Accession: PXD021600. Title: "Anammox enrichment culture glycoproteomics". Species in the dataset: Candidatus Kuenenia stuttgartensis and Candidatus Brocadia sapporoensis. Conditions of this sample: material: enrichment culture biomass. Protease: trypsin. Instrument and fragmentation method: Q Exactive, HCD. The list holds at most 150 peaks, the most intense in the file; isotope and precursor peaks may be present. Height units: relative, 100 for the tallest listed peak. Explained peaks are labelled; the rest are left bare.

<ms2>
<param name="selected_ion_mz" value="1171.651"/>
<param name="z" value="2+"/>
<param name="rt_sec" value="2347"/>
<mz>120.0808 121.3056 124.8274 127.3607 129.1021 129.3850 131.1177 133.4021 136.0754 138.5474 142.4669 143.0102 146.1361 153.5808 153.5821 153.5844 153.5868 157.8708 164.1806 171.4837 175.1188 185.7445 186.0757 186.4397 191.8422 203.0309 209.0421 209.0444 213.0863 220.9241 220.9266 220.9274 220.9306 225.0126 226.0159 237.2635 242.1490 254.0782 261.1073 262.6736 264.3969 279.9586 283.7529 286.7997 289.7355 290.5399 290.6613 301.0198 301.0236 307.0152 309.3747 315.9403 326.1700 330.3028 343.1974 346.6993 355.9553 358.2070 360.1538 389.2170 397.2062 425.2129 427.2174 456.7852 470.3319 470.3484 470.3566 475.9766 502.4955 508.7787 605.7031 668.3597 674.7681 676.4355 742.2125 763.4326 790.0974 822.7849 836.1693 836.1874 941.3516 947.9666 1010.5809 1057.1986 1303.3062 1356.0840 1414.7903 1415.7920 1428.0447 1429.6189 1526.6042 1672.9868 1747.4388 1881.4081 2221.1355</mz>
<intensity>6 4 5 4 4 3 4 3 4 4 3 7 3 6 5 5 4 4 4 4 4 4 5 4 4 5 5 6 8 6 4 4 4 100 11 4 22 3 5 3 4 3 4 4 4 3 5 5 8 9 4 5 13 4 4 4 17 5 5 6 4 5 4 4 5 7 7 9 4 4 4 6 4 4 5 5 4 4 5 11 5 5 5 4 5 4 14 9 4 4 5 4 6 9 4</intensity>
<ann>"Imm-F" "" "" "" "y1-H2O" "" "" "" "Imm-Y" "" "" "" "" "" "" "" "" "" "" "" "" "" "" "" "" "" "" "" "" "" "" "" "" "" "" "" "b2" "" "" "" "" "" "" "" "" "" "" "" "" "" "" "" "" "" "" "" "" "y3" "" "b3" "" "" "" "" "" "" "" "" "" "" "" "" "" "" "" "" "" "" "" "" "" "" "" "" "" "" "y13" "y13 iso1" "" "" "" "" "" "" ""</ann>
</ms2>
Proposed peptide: IQFTPDLLPADLLGTLIYNPK [0.60]